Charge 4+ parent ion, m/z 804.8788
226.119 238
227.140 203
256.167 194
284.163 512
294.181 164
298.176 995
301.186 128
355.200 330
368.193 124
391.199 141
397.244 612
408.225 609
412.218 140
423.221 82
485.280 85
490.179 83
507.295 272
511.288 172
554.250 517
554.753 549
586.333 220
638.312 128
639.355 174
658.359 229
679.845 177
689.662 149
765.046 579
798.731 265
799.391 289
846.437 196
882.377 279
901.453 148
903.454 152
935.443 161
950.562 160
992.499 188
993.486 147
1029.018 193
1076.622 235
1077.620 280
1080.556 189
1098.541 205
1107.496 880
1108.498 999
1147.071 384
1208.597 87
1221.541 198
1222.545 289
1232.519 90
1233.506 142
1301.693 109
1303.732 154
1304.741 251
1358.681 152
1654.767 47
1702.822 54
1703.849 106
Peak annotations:
mz,ion
490.179,b5
639.355,y6
679.845,y12++
765.046,y20+++
798.731,y21+++
901.453,y8
992.499,y17++
1098.541,y19++
1147.071,y20++
1233.506,b11
1358.681,y12
Proposed peptides:
1. SSGEEFWTPPDFRGQHPFVNFDHLQGGK (confidence 0.90)
Share of listed intensity explained: 17%; Backbone bonds with an ion: 8 of 27; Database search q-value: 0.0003; Protein match: RNA-binding protein 12B-B (Rbm12b2, Q66JV4); Protein positions: 701-728

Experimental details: Sample organism: Mus musculus. Recorded for this sample: material: nuclear extract; extract: GFP-trap immunoprecipitate. Digestion was done with trypsin. Mass spectrometer Q Exactive HF-X, fragmentation HCD.